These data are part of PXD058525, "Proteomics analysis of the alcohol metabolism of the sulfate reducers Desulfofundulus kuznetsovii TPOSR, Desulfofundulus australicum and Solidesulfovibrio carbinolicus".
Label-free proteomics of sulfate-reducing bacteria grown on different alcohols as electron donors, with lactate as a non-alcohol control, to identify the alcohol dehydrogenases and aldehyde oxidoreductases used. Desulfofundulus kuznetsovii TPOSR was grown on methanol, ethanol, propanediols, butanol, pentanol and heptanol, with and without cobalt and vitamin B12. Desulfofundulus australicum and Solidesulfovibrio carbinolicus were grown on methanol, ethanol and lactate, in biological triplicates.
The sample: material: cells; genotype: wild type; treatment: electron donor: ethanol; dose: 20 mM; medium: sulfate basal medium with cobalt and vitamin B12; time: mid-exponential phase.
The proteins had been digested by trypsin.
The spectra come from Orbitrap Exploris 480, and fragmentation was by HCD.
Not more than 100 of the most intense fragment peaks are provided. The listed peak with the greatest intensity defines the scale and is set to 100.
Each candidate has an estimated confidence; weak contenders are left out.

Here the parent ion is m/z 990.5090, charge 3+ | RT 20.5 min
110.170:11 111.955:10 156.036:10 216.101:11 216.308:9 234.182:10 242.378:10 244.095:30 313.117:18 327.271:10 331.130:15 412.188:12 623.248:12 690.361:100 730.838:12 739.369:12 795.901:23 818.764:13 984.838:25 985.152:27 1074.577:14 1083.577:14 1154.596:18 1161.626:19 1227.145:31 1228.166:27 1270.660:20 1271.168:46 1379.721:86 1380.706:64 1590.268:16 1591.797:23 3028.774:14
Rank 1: NESVSPAGSHKPNTAIPQAFYNKAEGVR [0.90]
Mass error: +8.8 ppm
Intensity explained: 61%
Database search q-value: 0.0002
Protein match: Tryptophan synthase beta chain (trpB, A0A4P6HJQ9)
Residues: 101-128
Observed mass: 2968.505 Da
Fragment ions: 216.101 a2, 244.095 b2, 313.117 b3-H2O, 331.130 b3, 412.188 b4-H2O, 690.361 y12^2+, 730.838 b15-NH3^2+, 739.369 b15^2+, 795.901 b16^2+, 984.838 prec-NH3^3+, 1083.577 y9, 1154.596 y10, 1227.145 y23^2+, 1270.660 y24^2+, 1271.168 y24^2+ isotope, 1379.721 y12